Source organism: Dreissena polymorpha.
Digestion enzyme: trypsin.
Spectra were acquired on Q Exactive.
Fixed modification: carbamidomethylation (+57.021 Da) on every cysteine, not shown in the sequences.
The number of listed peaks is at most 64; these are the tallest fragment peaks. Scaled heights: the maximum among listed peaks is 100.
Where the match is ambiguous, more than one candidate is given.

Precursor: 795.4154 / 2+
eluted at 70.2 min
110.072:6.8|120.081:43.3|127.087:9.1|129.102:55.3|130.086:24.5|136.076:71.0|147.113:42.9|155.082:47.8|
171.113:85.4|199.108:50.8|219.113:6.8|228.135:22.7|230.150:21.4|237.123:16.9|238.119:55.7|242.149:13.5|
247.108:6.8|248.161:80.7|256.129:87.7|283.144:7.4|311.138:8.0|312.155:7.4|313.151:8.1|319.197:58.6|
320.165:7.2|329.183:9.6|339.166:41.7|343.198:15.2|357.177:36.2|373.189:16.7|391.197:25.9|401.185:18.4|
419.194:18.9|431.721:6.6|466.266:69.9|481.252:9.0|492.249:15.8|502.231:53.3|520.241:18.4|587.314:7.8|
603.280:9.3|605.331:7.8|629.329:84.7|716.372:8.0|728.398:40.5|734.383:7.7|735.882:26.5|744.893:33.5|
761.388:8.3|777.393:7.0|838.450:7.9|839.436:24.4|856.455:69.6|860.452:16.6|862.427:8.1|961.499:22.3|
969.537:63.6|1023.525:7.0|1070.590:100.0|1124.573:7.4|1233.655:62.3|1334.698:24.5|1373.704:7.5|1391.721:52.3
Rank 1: TPGTYTIQVYFATK (almost certain, 99%)
Modifications: none; Chemical formula: C75H112N16O22; Theoretical neutral mass: 1588.8137 Da; Matched intensity: 91%; Backbone bonds with an ion: 13 of 13; Stretches of unproven order: none
Assigned peaks: 120.081 imm. F, 127.087 int. PG-CO, 129.102 y1-H2O+, 130.086 y1-NH3+, 136.076 imm. Y, 147.113 y1+, 155.082 int. PG, 171.113 a2+, 199.108 b2+, 219.113 int. FA, 228.135 a3+, 230.150 y2-H2O+, 238.119 b3-H2O+, 242.149 int. IQ, 248.161 y2+, 256.129 b3+, 283.144 int. YF-CO, 311.138 int. YF, 319.197 y3+, 329.183 a4+, 339.166 b4-H2O+, 343.198 int. TIQ, 357.177 b4+, 391.197 int. QVY, 419.194 int. PGTY, 466.266 y4+, 492.249 a5+, 502.231 b5-H2O+, 520.241 b5+, 603.280 b6-H2O+, 629.329 y5+, 728.398 y6+, 735.882 y13-H2O++, 744.893 y13++, 838.450 y7-H2O+, 839.436 y7-NH3+, 856.455 y7+, 862.427 b8+, 961.499 b9+, 969.537 y8+, 1070.590 y9+, 1124.573 b10+, 1233.655 y10+, 1334.698 y11+, 1373.704 y12-H2O+, 1391.721 y12+